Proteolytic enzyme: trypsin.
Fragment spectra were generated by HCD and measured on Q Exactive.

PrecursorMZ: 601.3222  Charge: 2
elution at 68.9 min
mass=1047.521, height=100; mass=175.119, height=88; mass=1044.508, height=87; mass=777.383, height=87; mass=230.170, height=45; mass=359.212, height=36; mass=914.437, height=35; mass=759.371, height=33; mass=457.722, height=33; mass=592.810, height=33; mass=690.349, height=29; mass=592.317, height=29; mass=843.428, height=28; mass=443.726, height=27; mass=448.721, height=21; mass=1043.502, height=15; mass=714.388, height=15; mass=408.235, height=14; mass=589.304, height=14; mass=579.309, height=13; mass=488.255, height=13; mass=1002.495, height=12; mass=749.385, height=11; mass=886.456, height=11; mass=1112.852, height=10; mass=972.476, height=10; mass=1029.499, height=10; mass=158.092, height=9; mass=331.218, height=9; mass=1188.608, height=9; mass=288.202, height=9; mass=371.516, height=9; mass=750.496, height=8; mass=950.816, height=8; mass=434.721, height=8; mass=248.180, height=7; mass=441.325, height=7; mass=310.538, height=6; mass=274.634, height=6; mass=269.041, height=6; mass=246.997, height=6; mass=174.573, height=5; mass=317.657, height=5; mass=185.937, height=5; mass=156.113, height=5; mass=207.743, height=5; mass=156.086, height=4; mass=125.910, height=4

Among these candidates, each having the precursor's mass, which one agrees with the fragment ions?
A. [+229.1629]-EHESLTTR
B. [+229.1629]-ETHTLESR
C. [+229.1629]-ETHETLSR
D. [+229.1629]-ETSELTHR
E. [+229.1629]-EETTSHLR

Choice E ([+229.1629]-EETTSHLR).

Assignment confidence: 99%
Fragment matches: 175.119 y1 | 777.383 b5 | 230.170 tag ion | 359.212 b1 | 914.437 b6 | 759.371 b5-H2O | 457.722 b6++ | 592.810 prec-NH3++ | 690.349 b4 | 592.317 prec-H2O++ | 843.428 y7 | 448.721 b6-H2O++ | 714.388 y6 | 408.235 y3-NH3 | 589.304 b3 | 488.255 b2 | 749.385 a5 | 158.092 y1-NH3 | 331.218 a1 | 288.202 y2